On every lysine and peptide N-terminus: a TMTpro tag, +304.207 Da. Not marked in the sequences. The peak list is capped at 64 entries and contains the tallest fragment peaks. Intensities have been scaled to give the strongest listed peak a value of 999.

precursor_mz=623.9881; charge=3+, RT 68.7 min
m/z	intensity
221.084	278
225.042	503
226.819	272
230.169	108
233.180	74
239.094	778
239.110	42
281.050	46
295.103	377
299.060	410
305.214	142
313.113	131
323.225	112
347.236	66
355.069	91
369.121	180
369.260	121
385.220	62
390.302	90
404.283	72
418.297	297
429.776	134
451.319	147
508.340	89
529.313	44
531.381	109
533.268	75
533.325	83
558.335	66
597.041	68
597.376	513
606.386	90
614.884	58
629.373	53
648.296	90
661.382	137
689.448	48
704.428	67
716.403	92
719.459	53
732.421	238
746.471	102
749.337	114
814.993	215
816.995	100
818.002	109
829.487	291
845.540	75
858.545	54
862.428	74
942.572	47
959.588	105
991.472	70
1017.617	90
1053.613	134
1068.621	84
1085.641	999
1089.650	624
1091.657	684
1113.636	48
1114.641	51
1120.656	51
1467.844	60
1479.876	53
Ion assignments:
305.214 intact tag
404.283 b1
533.268 y5
533.325 b2
648.296 y6
661.382 b3
704.428 a4
732.421 b4
749.337 y7
862.428 y8
991.472 y9
Candidates, best first: {"VEQAFELTDASAER": "highly likely, 90%"}
Modifications: only the fixed ones
Formula: C74[13C]7H129N19[15N]2O29
Bonds covered: 9 of 13
Neutral mass: 1868.942 Da
Stretches of unproven order: A10-R14

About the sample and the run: Enzyme: trypsin. Run on Orbitrap Fusion Lumos.